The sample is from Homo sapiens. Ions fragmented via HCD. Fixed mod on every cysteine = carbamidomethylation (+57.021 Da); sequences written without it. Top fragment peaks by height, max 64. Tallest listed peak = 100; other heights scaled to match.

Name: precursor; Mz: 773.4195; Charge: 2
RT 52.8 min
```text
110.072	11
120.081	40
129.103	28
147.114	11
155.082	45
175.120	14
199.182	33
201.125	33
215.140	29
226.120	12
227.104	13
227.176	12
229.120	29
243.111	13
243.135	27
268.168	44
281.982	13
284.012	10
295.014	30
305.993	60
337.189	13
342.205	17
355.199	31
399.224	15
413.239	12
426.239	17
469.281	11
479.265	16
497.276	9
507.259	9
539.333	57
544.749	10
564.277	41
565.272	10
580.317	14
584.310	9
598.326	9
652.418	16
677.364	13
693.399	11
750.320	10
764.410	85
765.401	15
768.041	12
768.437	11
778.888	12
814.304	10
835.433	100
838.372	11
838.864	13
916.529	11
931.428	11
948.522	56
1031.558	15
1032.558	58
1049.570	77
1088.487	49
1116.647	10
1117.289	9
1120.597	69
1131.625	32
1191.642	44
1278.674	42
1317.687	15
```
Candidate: PGLSAATLASLGGTSSR
Confidence: 0.99
Modified residues: none
Formula: C64H112N20O24
Theoretical neutral mass: 1544.8158 Da
Intensity explained: 52%
Bonds covered: 11 of 16
Neutral mass: 1544.824 Da
Annotated peaks:
175.120	y1
507.259	y5
564.277	y6
677.364	y7
835.433	y9
948.522	y10
1049.570	y11
1120.597	y12
1191.642	y13
1278.674	y14
155.082	b2
268.168	b3
355.199	b4
426.239	b5
497.276	b6
598.326	b7
1031.558	y11-H2O
337.189	b4-H2O
479.265	b6-H2O
580.317	b7-H2O
693.399	b8-H2O
469.281	a6
764.410	prec-H2O++
201.125	int LS
215.140	int TL